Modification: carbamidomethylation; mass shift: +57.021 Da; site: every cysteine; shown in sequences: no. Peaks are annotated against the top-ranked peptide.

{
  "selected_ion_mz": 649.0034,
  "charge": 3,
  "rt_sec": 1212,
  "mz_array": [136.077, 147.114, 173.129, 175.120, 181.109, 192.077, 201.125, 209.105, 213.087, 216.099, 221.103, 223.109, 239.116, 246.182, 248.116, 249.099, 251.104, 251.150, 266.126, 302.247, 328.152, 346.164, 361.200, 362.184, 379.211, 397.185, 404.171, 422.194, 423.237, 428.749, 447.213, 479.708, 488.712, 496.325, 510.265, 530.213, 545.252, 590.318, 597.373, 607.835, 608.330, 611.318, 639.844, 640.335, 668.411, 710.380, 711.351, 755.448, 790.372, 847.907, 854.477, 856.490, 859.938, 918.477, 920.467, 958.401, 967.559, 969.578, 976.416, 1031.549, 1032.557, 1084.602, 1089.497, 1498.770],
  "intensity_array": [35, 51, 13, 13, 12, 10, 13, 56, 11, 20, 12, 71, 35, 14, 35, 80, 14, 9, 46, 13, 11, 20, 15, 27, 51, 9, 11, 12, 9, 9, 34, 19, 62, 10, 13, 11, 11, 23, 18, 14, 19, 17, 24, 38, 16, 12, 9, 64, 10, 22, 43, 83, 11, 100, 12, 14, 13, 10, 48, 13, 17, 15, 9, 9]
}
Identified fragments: 147.114 [y1+] | 246.182 [y2+] | 496.325 [y4+] | 597.373 [y5+] | 668.411 [y6+] | 755.448 [y7+] | 856.490 [y8+] | 428.749 [y8++] | 969.578 [y9+] | 1084.602 [y10+] | 1498.770 [y14+] | 209.105 [b2+] | 346.164 [b3+] | 447.213 [b4+] | 976.416 [b9+] | 488.712 [b9++] | 1089.497 [b10+] | 545.252 [b10++] | 859.938 [y16-H2O++] | 328.152 [b3-H2O+] | 422.194 [b8-H2O++] | 958.401 [b9-H2O+] | 479.708 [b9-H2O++] | 181.109 [a2+] | 397.185 [SATH internal] | 423.237 [ATHI internal] | 530.213 [PTSED internal]
Leading candidate: AHHTPTSEDLTSATHIVK (prob. 99%)
Modifications: none | Molecular formula: C83H133N25O29 | Theoretical neutral mass: 1943.9701 Da | Mass error: +9.4 ppm | Bond coverage: 12 of 17 | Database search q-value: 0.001 | Protein: Alpha-2-macroglobulin (A2M, F6RI47) | Position in protein: 1222-1239 | Precursor neutral mass: 1943.988 Da | Termini: one end was not made by the enzyme | Order not shown by the fragments: A1-H2, P5-E8, H15-I16

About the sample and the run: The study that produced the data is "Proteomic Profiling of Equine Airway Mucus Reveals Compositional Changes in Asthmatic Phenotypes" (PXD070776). Taxonomy: Equus caballus. Sample conditions: material: airway mucus from bronchoalveolar lavage fluid; extract: Alcian Blue precipitated mucus pellet, FASP tryptic digest. Proteins were proteolysed with trypsin. Spectra from Q Exactive HF, fragmentation method HCD.